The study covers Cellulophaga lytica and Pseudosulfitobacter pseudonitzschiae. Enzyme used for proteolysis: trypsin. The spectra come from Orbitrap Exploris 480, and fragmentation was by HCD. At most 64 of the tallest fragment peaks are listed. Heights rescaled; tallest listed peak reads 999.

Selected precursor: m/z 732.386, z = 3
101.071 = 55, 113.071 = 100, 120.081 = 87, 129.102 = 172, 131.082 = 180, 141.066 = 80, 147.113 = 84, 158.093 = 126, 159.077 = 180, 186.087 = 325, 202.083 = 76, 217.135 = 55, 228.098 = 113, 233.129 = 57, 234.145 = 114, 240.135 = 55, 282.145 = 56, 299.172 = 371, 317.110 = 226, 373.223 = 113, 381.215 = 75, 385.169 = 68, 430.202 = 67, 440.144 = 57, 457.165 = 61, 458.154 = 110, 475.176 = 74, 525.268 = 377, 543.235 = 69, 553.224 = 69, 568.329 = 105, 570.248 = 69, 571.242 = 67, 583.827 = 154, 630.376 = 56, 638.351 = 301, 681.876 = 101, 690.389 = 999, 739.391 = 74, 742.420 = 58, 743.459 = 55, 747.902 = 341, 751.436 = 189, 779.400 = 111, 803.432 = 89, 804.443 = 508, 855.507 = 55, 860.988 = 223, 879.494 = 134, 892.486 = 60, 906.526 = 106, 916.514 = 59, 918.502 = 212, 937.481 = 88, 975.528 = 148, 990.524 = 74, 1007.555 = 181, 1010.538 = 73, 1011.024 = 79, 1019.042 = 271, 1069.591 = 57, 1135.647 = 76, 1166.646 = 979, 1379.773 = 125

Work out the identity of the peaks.
- Q immonium, 101.07
- F immonium, 120.08
- y1-H2O+, 129.10
- a2+, 131.08
- b2-H2O+, 141.07
- y1+, 147.11
- b2+, 159.08
- int SN, 202.08
- b3-H2O+, 228.10
- y2+, 234.15
- int SND, 317.11
- int PFK, 373.22
- y3+, 381.22
- b5-H2O+, 457.17
- b5-NH3+, 458.15
- b5+, 475.18
- y5+, 525.27
- y10++, 568.33
- b6-H2O+, 570.25
- b6-NH3+, 571.24
- y6+, 638.35
- y12-NH3++, 681.88
- y12++, 690.39
- y13-NH3++, 739.39
- int PFKQQL, 742.42
- y13++, 747.90
- y7+, 751.44
- b14++, 779.40
- y14++, 804.44
- y15++, 860.99
- y8+, 879.49
- y16++, 918.50
- y17++, 975.53
- y9-NH3+, 990.52
- y9+, 1007.56
- y18++, 1019.04
- y10+, 1135.65
- y12+, 1379.77

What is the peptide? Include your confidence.
GTSNDILDPFKQQLIGSFSK, 0.99
Probable second peptide in the scan: NAIPYYLLELQK (2+, m/z 732.91): b2+ 186.09, b3+ 299.17, y7+ 906.53, y8+ 1069.59, y9+ 1166.65